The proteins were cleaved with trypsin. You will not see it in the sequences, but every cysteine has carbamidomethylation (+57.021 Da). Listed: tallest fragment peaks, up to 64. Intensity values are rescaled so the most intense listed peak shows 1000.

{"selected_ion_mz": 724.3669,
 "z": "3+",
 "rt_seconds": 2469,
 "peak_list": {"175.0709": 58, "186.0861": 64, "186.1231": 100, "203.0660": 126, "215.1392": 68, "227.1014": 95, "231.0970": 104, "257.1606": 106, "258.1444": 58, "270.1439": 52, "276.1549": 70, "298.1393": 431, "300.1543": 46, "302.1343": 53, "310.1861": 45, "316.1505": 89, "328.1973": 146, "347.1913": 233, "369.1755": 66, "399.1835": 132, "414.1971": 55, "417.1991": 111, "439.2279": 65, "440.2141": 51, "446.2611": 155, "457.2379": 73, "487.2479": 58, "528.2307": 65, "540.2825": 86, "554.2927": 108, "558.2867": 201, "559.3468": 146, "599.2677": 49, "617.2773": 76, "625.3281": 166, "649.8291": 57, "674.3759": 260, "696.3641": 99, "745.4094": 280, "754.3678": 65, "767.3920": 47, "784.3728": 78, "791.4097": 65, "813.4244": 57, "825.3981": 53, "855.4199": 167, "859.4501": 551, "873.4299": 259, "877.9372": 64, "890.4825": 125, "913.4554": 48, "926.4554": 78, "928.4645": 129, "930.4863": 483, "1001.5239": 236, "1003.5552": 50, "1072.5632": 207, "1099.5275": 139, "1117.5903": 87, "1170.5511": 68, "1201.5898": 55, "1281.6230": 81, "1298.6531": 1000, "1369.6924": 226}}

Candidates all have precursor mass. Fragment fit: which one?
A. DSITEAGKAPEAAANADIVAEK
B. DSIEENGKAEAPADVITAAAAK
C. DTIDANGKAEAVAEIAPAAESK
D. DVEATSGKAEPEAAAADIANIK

A = DSITEAGKAPEAAANADIVAEK. A count of matched b and y ions gives 24 for A, 3 for B, 0 for C and 0 for D.

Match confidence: confident
Fragment ions: 276.1549 [y2], 347.1913 [y3], 446.2611 [y4], 559.3468 [y5], 674.3759 [y6], 745.4094 [y7], 859.4501 [y8], 930.4863 [y9], 1001.5239 [y10], 1072.5632 [y11], 1201.5898 [y12], 1298.6531 [y13], 649.8291 [y13(2+)], 1369.6924 [y14], 813.4244 [y17(2+)], 877.9372 [y18(2+)], 928.4645 [y19(2+)], 203.0660 [b2], 316.1505 [b3], 417.1991 [b4], 617.2773 [b6], 873.4299 [b9], 1099.5275 [b11], 1170.5511 [b12], 258.1444 [y2-H2O], 913.4554 [y9-NH3], 457.2379 [y9-NH3(2+)], 1281.6230 [y13-NH3], 298.1393 [b3-H2O], 399.1835 [b4-H2O], 528.2307 [b5-H2O], 599.2677 [b6-H2O], 784.3728 [b8-H2O], 855.4199 [b9-H2O], 175.0709 [a2], 186.0861 [int. AN], 186.1231 [int. GK], 215.1392 [int. IT], 227.1014 [int. PE], 231.0970 [int. TE], 257.1606 [int. AGK], 300.1543 [int. ADI], 302.1343 [int. TEA], 328.1973 [int. AGKA], 369.1755 [int. APEA], 414.1971 [int. NADI], 440.2141 [int. PEAAA]